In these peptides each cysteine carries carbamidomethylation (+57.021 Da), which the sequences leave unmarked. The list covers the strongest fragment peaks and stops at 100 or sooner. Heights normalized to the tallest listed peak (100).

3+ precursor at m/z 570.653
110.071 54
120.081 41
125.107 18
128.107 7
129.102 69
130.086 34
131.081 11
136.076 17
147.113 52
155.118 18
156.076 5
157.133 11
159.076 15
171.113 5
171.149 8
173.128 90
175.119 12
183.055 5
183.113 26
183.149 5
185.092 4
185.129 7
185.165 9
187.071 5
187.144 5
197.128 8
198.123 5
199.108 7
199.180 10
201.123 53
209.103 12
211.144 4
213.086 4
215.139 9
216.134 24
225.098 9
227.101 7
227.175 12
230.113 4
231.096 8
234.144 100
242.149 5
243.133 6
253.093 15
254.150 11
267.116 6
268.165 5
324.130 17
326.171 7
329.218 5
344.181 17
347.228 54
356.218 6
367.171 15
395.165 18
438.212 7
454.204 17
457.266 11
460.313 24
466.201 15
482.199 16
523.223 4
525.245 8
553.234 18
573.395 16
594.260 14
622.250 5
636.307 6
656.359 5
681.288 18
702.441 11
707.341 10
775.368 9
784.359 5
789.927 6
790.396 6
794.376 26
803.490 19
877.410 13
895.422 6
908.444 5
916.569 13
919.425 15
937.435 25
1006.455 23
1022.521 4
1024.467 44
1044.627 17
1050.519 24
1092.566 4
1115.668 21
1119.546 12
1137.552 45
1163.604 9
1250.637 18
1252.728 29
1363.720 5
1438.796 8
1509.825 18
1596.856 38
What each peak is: y1 +K (147.113) | y2 +S (234.144) | y3 +L (347.228) | y4 +L (460.313) | y5 +L (573.395) | y6 +E (702.441) | y7 +T (803.490) | y8 +L (916.569) | y9 +Q (1044.627) | y10 +A (1115.668) | y11 +H (1252.728) | y13 +AD (1438.796) | y14 +A (1509.825) | y15 +S (1596.856) | b2 +LS (201.123) | b8 (794.376) | b11 +LTE (1137.552) | b12 +L (1250.637) | b13 +L (1363.720) | y1-H2O (129.102) | y1-NH3 (130.086) | y2-H2O (216.134) | y3-H2O (329.218) | y15-H2O++ (789.927) | b2-H2O (183.113) | b3-H2O (254.150) | b11-H2O (1119.546) | a2 (173.128) | int SA-CO (131.081) | int SA (159.076) | int AD (187.071) | int LT-CO (187.144) | int LT-H2O (197.128) | int LL-CO (199.180) | int HA (209.103) | int TE-H2O (213.086) | int LT (215.139) | int DH-CO (225.098) | int LL (227.175) | int SAA (230.113) | int TE (231.096) | int QL (242.149) | int EL (243.133) | int DH (253.093) | int ADH (324.130) | int LTE-H2O (326.171) | int LTE (344.181) | int ELL (356.218) | int AADH (395.165) | int LTEL (457.266) | imm. H (110.071)
Match: LSAADHAQLTELLLSK (99%)
Calculated mass: 1708.9359 Da
Source protein: Mediator of RNA polymerase II transcription subunit 4 (LOC118269572, A0A2H1VEK9)
Protein's organism: Spodoptera frugiperda
Observed mass: 1708.937 Da
Order not fixed by the main ion series: A4-D5

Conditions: Organisms in this study: Spodoptera frugiperda and Trichoplusia ni. The peptides result from digestion with trypsin. Where isotope peaks gave a fragment's charge, it was converted to its singly charged m/z.